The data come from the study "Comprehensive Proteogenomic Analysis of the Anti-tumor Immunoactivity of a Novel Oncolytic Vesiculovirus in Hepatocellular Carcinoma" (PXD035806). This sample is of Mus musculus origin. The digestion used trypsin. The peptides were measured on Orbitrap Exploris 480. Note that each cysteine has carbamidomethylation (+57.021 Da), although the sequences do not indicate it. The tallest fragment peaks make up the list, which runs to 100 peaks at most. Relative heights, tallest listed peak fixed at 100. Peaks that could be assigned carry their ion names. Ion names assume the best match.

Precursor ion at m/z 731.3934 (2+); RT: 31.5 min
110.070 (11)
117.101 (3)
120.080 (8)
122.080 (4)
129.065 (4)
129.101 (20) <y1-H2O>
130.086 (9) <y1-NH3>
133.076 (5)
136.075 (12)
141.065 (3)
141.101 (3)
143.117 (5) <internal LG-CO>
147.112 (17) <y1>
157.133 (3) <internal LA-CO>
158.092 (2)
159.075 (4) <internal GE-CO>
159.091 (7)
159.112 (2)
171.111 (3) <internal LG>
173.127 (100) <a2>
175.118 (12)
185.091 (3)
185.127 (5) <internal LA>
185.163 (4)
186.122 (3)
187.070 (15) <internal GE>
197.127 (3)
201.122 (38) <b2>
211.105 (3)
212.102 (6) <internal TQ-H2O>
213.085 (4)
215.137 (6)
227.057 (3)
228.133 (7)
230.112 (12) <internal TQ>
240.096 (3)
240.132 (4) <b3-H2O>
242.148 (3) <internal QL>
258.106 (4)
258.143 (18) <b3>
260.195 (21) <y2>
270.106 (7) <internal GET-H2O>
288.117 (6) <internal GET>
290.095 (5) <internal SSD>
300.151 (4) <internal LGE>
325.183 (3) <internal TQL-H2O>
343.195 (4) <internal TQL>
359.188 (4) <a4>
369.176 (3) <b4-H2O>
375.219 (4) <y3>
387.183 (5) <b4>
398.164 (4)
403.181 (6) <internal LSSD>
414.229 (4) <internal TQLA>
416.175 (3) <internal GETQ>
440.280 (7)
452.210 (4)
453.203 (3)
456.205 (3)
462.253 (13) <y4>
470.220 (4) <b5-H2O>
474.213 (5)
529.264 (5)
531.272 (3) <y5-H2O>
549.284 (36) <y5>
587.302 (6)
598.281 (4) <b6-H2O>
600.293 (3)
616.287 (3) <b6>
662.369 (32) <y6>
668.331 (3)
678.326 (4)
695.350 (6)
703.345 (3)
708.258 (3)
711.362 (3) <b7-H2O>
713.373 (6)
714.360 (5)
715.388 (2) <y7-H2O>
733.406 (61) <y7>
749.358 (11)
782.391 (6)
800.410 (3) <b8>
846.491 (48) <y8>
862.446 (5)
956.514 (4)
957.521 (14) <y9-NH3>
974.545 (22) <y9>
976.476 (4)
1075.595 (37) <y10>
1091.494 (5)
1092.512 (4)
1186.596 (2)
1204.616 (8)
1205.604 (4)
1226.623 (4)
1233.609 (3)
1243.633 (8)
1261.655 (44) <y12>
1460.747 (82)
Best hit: SLGETQLALSSDLK (very high)
Theoretical neutral mass: 1460.7722 Da
Intensity explained: 66%
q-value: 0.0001
Species: Mus musculus
Neutral mass: 1460.772 Da